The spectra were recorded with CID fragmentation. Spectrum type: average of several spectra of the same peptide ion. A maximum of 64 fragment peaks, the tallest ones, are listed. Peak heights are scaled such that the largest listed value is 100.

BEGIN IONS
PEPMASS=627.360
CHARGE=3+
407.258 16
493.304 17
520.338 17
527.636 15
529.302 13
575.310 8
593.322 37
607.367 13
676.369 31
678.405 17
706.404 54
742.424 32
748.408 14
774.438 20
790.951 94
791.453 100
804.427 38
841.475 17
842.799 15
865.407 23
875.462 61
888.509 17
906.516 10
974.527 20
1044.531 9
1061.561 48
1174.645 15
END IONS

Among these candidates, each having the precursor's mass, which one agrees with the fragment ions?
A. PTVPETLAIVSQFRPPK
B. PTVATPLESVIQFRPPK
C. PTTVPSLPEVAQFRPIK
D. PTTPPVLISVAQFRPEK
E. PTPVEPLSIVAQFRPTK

Choice D, PTTPPVLISVAQFRPEK.

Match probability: 99%
Identified fragments: 529.302 [y4], 676.369 [y5 +F], 804.427 [y6 +Q], 875.462 [y7 +A], 974.527 [y8 +V], 1061.561 [y9 +S], 1174.645 [y10 +I], 742.424 [y13^2 +PVL], 790.951 [y14^2 +P], 527.636 [y14^3], 841.475 [y15^2 +T], 593.322 [b6], 706.404 [b7 +L], 906.516 [b9 +IS], 1044.531 [y9-17], 575.310 [b6-18], 888.509 [b9-18], 678.405 [a7], 407.258 [int PPVL], 520.338 [int PPVLI], 607.367 [int PPVLIS], 791.453 [y14^2 isotope]